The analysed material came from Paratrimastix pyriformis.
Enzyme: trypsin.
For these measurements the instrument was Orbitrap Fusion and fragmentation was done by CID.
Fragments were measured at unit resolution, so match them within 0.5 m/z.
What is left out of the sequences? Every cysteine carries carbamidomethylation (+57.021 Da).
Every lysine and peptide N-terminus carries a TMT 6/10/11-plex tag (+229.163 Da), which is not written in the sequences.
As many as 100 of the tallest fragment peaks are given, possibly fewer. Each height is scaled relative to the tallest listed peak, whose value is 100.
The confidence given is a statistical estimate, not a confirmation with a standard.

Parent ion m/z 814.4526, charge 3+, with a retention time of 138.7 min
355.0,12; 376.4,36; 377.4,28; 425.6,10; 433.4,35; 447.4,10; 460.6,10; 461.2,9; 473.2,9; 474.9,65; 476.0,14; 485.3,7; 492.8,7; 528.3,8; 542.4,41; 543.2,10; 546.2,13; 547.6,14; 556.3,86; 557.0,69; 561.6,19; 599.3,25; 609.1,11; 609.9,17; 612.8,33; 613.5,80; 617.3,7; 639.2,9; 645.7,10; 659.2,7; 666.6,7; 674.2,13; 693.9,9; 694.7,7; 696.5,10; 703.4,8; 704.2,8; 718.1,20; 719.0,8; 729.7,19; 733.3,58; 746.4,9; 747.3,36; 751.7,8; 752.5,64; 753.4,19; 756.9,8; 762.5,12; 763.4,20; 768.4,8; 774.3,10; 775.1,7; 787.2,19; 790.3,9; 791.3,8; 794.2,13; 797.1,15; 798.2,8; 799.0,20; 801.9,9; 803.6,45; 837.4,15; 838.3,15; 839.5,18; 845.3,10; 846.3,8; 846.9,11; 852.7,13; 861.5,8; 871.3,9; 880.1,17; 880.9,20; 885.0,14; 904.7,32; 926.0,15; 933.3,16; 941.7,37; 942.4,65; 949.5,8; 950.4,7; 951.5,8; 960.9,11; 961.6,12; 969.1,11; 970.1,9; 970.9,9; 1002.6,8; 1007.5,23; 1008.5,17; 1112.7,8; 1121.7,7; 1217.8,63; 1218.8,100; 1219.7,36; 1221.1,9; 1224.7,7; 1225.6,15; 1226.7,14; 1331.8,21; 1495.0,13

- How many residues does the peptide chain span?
  Residue count: 21.

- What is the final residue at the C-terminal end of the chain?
  Arginine, symbol R.

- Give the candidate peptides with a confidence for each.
  AAAGHDPVYLPLGLYLGLSER
How sure: near certain, 99%

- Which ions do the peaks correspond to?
  b8++	474.9
b9++	556.3
b10++	612.8
b12++	718.1
b13++	746.4
b6	752.5
b6 13C	753.4
b14-H2O++	794.2
y14++	797.1
y7	837.4
y9	1007.5
y9 13C	1008.5
y11	1217.8
b10	1224.7

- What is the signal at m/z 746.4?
  Identity of m/z 746.4: b13++ - the first 13 residues (AAAGHDPVYLPLG), charge 2+.

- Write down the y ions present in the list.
  y7, y9, y11 and y14.

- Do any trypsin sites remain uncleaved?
  Missed cleavages: none.